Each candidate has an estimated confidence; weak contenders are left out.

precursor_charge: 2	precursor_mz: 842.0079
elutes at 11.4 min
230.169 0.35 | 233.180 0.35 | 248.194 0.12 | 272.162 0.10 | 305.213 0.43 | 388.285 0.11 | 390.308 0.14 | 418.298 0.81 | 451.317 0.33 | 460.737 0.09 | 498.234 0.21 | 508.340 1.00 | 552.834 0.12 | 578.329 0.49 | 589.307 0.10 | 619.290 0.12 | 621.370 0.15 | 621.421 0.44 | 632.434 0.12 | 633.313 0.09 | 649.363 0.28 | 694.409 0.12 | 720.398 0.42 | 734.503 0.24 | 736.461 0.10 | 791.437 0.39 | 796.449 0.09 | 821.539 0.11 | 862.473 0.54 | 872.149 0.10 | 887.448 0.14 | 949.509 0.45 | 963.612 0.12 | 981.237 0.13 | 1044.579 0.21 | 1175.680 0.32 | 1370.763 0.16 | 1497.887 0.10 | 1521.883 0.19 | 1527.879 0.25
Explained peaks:
305.213: cleaved tag
418.298: b1
451.317: y1
508.340: y2
578.329: b2
621.370: a3
621.421: y3
649.363: b3
720.398: b4
734.503: y4
791.437: b5
821.539: y5
862.473: b6
949.509: b7
963.612: y7
1044.579: b8-18
1175.680: b9
Proposed sequence: [TMTpro]-LC[Carbamidomethyl]AAAASILGK[TMTpro], 99%
Matched intensity: 66%; Bond coverage: 10 of 10; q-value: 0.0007; Precursor neutral mass: 1682.001 Da; Residues whose order the peaks leave open: none

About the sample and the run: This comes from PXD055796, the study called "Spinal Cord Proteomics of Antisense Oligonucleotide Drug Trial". The sample originates from Homo sapiens. Post-mortem spinal cord tissue from C9orf72 ALS patients treated with the antisense oligonucleotide BIIB078, untreated C9orf72 ALS cases and controls was profiled by global proteomics to assess target engagement and proteome changes. Samples were TMT-multiplexed in two batches, each fractionated offline by high-pH reversed-phase chromatography. Conditions of this sample: run type: fraction series; material: spinal cord tissue; extract: high-pH reversed-phase peptide fraction; fraction: 43. The digestion used trypsin. Instrument and fragmentation method: Orbitrap Astral, HCD.